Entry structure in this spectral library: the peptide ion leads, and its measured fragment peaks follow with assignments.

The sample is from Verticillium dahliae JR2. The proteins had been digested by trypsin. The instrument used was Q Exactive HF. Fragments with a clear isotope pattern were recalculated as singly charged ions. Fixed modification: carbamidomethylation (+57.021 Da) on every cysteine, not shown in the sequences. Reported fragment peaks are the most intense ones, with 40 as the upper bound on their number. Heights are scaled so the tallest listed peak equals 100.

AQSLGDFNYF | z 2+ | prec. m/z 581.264
86.0971 16 "Imm-L/I"
87.0559 5 "Imm-N"
89.0715 10
91.0548 3
119.0494 4
120.0811 69 "Imm-F"
129.1027 4
136.0759 100 "Imm-Y"
155.0814 3
166.0514 4
166.0865 42 "y1"
173.1284 4 "int(SL-CO)"
175.1186 3
183.0768 14 "b2-NH3"
187.1081 4
200.1032 27 "b2"
201.1230 6 "int(SL)"
235.1073 3
250.1186 8 "int(NY-CO)"
252.0979 3
262.1189 11 "int(FN)"
268.1654 3
269.1246 14 "b3-H2O"
278.1125 3 "int(NY)"
286.1383 3 "int(LGD)"
287.1350 10 "b3"
329.1492 11 "y2"
355.1587 3
373.1709 7 "int(SLGD)"
377.1450 2 "int(DFN)"
380.1620 7
382.2068 4 "b4-H2O"
425.1789 3 "y3-H2O"
485.2013 2
501.3533 3
527.2315 3
554.2539 3 "b6-H2O"
572.2592 6
597.2277 2
797.3420 3
Confidence: firm

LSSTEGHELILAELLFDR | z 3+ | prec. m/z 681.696
157.1340 7 "int(LA-CO)"
173.1284 20 "a2"
175.1191 49 "y1"
185.1283 11 "int(LA)"
199.1809 11
201.0875 12 "int(AE)"
201.1232 19 "b2"
290.1460 13 "y2"
314.1710 15 "int(LAE)"
420.1848 12 "y3-NH3"
437.2144 79 "y3"
550.2988 96 "y4"
641.2559 8
663.3829 76 "y5"
712.3243 7 "b7"
728.2849 8
754.3360 10
774.4136 10 "y6-H2O"
792.4257 80 "y6"
841.3701 34 "b8"
863.4630 100 "y7"
867.4161 11
921.9875 8 "y16++"
926.4564 17 "a9"
936.4330 7
954.4534 97 "b9"
976.5463 68 "y8"
1039.5334 7
1039.5409 10 "a10"
1067.5369 98 "b10"
1089.6270 20 "y9"
1138.5781 8
1180.6143 13 "b11"
1181.6033 7
1202.7177 17 "y10"
1251.6576 8 "b12"
1267.6061 6
1331.7537 10 "y11"
1380.6968 16 "b13"
1929.9967 22 "y17"
Confidence: firm